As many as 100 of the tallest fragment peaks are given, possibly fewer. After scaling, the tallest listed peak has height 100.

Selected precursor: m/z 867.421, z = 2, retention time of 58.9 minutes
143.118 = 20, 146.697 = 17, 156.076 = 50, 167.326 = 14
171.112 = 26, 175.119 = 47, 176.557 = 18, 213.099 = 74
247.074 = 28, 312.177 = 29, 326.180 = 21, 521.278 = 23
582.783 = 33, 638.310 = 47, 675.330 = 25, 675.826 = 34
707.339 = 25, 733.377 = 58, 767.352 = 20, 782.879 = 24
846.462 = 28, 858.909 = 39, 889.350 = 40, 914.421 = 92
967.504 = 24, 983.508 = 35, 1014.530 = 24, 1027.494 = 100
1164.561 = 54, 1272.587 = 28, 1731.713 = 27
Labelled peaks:
1027.494	y7
914.421	y6
1164.561	y8
175.119	y1
638.310	y4
858.909	p-NH3(2+)
675.826	y10(2+)+i
582.783	y8(2+)
312.177	y2
171.112	b2
707.339	b7
675.330	y10(2+)
967.504	b9
143.118	a2
767.352	y5
Top hit: VAVDGQHLFEYYHR [high]
Chemical formula: C80H112N22O22
Intensity explained: 55%
Bond coverage: 9 of 13
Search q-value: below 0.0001
Protein: Galectin-9 (LGALS9, O00182)
Location: 319-332
Residues the ladder does not order: V1-A2, V3-D4, G5-Q6

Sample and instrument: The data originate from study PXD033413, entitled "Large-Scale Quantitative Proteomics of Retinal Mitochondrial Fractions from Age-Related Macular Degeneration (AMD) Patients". The sample is from Homo sapiens. Recorded for this sample: material: retinal pigment epithelium, organelle-enriched fraction; clinical group: early AMD (Minnesota Grading System stage 2). Enzymatic digestion was performed using trypsin. Acquisition instrument: Orbitrap Fusion Lumos.